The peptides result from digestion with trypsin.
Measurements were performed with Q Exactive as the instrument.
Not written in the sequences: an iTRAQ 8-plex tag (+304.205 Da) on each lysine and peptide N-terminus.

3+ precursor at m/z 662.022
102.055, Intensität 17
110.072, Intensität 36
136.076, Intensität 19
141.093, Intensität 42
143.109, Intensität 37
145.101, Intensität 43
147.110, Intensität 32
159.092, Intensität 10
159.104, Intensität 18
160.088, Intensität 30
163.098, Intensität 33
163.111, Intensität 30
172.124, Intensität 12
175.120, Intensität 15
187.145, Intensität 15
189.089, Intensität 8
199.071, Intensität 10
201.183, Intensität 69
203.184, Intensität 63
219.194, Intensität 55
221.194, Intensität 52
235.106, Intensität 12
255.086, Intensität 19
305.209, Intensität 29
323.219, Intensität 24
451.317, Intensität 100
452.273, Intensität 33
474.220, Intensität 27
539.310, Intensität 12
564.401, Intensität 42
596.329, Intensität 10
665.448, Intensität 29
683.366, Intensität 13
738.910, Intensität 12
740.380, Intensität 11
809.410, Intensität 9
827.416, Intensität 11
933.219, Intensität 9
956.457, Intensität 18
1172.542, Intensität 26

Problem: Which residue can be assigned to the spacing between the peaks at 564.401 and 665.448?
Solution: The step is 101.047; threonine (T) has residue mass 101.048 and matches it.

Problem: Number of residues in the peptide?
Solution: It contains 13 residues.

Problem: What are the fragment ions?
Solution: y1 (451.317), y2 (564.401), b1 (452.273), cleaved tag (305.209), y3 (665.448), b9 (1172.542), b7 (956.457), immonium E (102.055), b4 (683.366), b2 (539.310), b5 (740.380), b6 (827.416), b3 (596.329), b6-H2O (809.410)

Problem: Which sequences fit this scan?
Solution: {"FSGSGSETDFTLK": "99%"}

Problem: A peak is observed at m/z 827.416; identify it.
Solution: m/z: 827.416 | Ion: b6 | Description: the first 6 residues (FSGSGS), charge 1+

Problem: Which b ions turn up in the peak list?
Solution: b1, b2, b3, b4, b5, b6, b7 and b9.

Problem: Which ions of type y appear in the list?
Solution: y1, y2 and y3.